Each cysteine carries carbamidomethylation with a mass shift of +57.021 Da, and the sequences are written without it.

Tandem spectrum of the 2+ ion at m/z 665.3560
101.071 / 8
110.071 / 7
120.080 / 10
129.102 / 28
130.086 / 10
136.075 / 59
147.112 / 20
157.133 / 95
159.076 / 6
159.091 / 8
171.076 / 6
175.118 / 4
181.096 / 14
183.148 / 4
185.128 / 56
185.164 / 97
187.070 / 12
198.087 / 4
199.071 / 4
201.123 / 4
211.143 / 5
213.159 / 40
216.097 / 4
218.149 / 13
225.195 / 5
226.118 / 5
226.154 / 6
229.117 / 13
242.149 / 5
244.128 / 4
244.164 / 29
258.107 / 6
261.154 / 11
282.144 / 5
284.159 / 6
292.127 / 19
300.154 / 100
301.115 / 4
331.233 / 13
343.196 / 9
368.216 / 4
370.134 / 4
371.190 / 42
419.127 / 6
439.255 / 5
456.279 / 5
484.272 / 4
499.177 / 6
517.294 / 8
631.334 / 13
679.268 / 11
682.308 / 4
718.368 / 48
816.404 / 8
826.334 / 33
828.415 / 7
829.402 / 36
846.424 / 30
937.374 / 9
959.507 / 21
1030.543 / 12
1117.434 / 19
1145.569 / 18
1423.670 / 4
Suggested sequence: ALDALQSNGELAK, very strong
Precursor error: +2.9 ppm
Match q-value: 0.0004
Measured neutral mass: 1328.697 Da
Order not shown by the fragments: A1-L2, G9-E10
Fragment matches:
  101.071 immonium Q
  129.102 y1-H2O+
  130.086 y1-NH3+
  147.112 y1+
  157.133 a2+
  159.076 int. DA-CO
  185.128 b2+
  187.070 int. DA
  198.087 int. QS-H2O
  201.123 y2-NH3+
  216.097 int. QS
  218.149 y2+
  229.117 int. LD
  242.149 int. LQ
  282.144 b3-H2O+
  300.154 b3+
  331.233 y3+
  343.196 a4+
  371.190 b4+
  456.279 a5+
  484.272 b5+
  517.294 y5+
  631.334 y6+
  718.368 y7+
  828.415 y8-H2O+
  829.402 y8-NH3+
  846.424 y8+
  959.507 y9+
  1030.543 y10+
  1145.569 y11+

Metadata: Peptides were produced with trypsin as the protease. The instrument in this experiment was Q Exactive. The software merged each recognised isotope cluster into one peak at charge 1.